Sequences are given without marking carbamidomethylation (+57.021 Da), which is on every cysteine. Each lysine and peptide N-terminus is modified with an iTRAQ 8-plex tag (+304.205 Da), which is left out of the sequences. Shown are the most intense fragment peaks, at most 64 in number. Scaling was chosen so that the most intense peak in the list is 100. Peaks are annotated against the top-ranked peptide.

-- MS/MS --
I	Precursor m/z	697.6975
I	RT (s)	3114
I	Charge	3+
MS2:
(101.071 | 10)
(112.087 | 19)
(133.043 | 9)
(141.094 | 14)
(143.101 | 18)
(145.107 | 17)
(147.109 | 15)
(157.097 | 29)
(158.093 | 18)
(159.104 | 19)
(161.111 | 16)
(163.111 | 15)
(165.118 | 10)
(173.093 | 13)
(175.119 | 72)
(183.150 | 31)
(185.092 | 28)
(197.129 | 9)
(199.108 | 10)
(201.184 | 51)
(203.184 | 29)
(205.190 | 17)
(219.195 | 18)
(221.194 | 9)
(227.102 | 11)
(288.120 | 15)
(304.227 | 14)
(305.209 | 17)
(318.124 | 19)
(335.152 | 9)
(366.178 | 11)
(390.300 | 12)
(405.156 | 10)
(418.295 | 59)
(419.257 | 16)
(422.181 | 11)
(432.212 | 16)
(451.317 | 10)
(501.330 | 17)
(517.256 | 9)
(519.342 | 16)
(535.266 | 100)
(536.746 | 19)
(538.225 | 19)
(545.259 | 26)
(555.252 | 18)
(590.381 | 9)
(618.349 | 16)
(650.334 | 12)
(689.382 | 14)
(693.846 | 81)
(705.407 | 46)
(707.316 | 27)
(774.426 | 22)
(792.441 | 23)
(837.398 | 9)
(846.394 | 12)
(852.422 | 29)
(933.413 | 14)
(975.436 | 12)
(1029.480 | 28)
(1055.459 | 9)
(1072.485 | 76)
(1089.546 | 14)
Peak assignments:
112.087: imm(R-NH3)
133.043: imm(C(cam))
157.097: int SP-CO
158.093: y1-NH3
173.093: int TA
175.119: y1
185.092: int SP
199.108: int PE-CO
227.102: int PE
288.120: int TAD
305.209: tag ion
318.124: y2-NH3
335.152: y2
390.300: a1
405.156: y3-NH3
418.295: b1
422.181: y3
432.212: y7++
501.330: b2-H2O
517.256: y4-H2O
519.342: b2
535.266: y4
536.746: y9-NH3++
545.259: y9++
555.252: int PERGD
590.381: b3
650.334: y11++
693.846: y12++
705.407: b4
707.316: y6
774.426: b5-H2O
792.441: b5
837.398: y15++
846.394: y7-NH3
975.436: y8-NH3
1072.485: y9-NH3
Leading candidate: LTADSPIPERGDLSCR (high)
Precursor mass error: -1.3 ppm
Bond coverage: 12 of 15
Source protein: Exostosin glycosyltransferase 2 (Ext2, A0A0G2KAH7)
Stretches of unproven order: P6-I7, P8-E9, G11-D12

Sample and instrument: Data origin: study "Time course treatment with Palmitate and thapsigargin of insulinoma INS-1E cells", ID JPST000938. Sample species: Rattus rattus. Conditions of this sample: material: INS-1E insulinoma cells; strain: INS-1E. Enzymatic digestion was performed using trypsin. Precursors were fragmented using HCD; instrument: LTQ Orbitrap Velos.